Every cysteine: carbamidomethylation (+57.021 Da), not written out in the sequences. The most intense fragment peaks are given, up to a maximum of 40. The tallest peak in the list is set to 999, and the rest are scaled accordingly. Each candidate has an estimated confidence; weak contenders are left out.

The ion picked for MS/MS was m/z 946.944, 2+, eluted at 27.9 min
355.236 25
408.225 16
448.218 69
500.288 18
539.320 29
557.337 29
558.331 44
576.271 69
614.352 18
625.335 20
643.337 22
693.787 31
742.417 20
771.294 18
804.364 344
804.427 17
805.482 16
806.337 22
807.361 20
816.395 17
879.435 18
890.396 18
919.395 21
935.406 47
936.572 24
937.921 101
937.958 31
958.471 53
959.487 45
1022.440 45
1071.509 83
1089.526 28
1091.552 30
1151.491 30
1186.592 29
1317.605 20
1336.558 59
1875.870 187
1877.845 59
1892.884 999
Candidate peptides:
1. LAVTATGQESMPMGAGDTR (0.99)
Modified residues: none
Theoretical neutral mass: 1891.8768 Da
Explained intensity: 72%
Backbone bonds with an ion: 10 of 18
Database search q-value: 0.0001
Taxon: Caulobacter vibrioides
Peak labels: y4 at 448.218 | y6 at 576.271 | y8 at 804.364 | y9 at 935.406 | y10 at 1022.440 | y11 at 1151.491 | y13 at 1336.558 | y18 2+ at 890.396 | b6 at 557.337 | b7 at 614.352 | b8 at 742.417 | b10 at 958.471 | b11 at 1089.526 | b12 at 1186.592 | b13 at 1317.605 | b6-H2O at 539.320 | b11-H2O at 1071.509 | prec-H2O 2+ at 937.958 | prec at 1892.884

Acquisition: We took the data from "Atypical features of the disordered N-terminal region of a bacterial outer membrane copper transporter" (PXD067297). Sample: Caulobacter vibrioides NA1000. Digestion: trypsin. The spectra were recorded on timsTOF Pro.